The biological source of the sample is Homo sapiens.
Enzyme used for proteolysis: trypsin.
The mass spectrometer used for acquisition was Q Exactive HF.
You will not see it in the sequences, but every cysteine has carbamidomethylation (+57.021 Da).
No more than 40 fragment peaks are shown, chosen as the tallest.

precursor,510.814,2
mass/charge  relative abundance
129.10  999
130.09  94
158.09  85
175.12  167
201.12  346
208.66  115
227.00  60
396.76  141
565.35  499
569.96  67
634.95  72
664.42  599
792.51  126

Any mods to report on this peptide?
No reportable modification.

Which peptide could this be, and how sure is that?
DLKVVYKR
How sure: 99%
Other possibilities: none in contention

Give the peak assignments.
175.12 y1
565.35 y4
664.42 y5
792.51 y6
396.76 y6++
158.09 y1-NH3
201.12 a2